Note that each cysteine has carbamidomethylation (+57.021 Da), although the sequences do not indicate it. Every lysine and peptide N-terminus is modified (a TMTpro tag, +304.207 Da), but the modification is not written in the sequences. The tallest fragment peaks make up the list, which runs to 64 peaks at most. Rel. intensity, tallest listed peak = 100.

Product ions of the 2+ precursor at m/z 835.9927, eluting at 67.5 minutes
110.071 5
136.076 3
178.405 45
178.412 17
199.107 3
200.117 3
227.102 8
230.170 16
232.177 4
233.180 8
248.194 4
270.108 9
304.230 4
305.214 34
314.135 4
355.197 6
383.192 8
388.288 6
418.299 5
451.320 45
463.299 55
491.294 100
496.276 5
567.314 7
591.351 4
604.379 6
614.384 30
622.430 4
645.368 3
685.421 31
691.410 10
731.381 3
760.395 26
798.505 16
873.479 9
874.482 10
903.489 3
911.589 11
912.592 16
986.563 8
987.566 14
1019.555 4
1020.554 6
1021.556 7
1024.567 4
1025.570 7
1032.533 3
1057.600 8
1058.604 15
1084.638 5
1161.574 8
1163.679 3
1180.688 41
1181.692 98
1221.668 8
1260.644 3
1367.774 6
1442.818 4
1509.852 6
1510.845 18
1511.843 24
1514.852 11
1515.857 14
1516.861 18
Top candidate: WPGDILAYK (near certain, 99%)
Error: +1.2 ppm | Cleavages seen: 7 of 8 | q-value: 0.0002 | Source protein: ATP-binding cassette sub-family F member 2 (ABCF2, Q9UG63) | Organism: Homo sapiens | Measured neutral mass: 1669.971 Da | Residues whose order the peaks leave open: P2-G3
Peak labels: 136.076 immonium Y, 270.108 PGD internal, 305.214 tag ion, 383.192 PGDI internal, 451.320 y1, 463.299 a1, 491.294 b1, 496.276 PGDIL internal, 567.314 PGDILA internal, 614.384 y2, 645.368 b3, 685.421 y3, 760.395 b4, 798.505 y4, 873.479 b5, 874.482 b5 13C, 911.589 y5, 986.563 b6, 1057.600 b7, 1180.688 y8

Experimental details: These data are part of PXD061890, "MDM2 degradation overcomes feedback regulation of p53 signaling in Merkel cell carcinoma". In terms of species, the sample is from Homo sapiens. Peptides were generated by digestion with trypsin. The mass spectrometer used was Orbitrap Fusion Lumos, with HCD as the fragmentation method.